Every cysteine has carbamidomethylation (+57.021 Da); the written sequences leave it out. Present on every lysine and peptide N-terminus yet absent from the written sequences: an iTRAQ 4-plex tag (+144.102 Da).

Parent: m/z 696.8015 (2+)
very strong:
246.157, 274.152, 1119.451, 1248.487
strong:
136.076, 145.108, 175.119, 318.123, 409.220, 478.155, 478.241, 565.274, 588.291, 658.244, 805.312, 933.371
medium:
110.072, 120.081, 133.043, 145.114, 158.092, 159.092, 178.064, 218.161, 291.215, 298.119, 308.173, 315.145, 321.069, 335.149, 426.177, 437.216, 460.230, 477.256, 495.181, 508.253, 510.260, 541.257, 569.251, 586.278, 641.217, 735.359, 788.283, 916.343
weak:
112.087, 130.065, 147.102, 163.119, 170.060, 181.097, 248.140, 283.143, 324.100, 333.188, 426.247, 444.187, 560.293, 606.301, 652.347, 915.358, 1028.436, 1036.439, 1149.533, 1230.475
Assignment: EWQFYCCR, confident, 99%
Modified residues: only the fixed ones
Elemental formula: C59[13C]3H85N16[15N]O16S2
Precursor mass error: +0.9 ppm
Intensity explained: 57%
Bond coverage: 7 of 7
Protein match: Dermatopontin (Dpt, Q9QZZ6)
Assigned peaks: [(246.157, "a1"), (274.152, "b1"), (1119.451, "y7"), (145.108, "tag ion"), (175.119, "y1"), (805.312, "y5"), (588.291, "b3"), (933.371, "y6"), (136.076, "imm Y"), (478.155, "y3-NH3"), (658.244, "y4"), (318.123, "y2-NH3"), (460.230, "b2"), (916.343, "y6-NH3"), (159.092, "imm W"), (133.043, "imm C(cam)"), (735.359, "b4"), (158.092, "y1-NH3"), (315.145, "int WQ"), (495.181, "y3"), (335.149, "y2"), (321.069, "int CC"), (788.283, "y5-NH3"), (641.217, "y4-NH3"), (120.081, "imm F"), (560.293, "a3"), (324.100, "int YC"), (112.087, "imm R-NH3")]

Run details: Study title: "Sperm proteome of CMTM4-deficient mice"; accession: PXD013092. The specimen is from Mus musculus. Conditions of this sample: material: sperm; itraq mix: Cmtm4 knockout and wild type. Cleavage enzyme: trypsin. The data come from Q Exactive.